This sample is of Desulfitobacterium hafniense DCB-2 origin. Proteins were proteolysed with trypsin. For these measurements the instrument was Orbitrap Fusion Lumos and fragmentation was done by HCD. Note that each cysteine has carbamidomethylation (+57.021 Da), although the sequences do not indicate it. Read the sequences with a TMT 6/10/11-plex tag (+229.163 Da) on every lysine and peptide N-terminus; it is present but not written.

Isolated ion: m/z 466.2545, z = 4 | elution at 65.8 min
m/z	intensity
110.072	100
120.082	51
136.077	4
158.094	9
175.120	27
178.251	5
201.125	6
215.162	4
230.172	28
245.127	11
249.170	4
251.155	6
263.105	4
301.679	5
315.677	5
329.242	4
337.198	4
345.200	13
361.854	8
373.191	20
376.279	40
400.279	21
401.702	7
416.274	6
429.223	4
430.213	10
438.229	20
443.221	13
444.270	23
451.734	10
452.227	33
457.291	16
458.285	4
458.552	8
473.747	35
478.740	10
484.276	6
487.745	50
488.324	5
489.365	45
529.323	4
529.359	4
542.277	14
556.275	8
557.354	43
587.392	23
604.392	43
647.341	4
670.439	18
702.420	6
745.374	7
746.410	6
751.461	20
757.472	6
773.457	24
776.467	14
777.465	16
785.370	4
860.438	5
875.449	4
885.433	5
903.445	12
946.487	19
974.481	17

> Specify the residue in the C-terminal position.
Residue: lysine (K).

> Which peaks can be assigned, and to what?
110.072 imm(H) | 120.082 imm(F) | 230.172 cleaved tag | 251.155 b2²⁺ | 263.105 internal-FD | 315.677 b3²⁺ | 373.191 b4²⁺ | 376.279 y1 | 401.702 b5²⁺ | 443.221 b6-H2O²⁺ | 452.227 b6²⁺ | 458.552 b10³⁺ | 478.740 b7-H2O²⁺ | 484.276 b2-NH3 | 487.745 b7²⁺ | 489.365 y2 | 556.275 b8²⁺ | 604.392 y3 | 745.374 b4 | 751.461 y4 | 785.370 b5-NH3 | 875.449 a6 | 885.433 b6-H2O | 903.445 b6 | 946.487 a7 | 974.481 b7

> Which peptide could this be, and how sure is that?
RDEN[Deamidated]GTAHFDLK 98%

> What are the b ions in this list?
b2, b3, b4, b5, b6, b7, b8 and b10.

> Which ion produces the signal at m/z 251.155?
The signal at m/z 251.155 corresponds to b2²⁺, namely the first 2 residues (RD), charge 2+.

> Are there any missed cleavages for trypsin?
1 missed: after R1.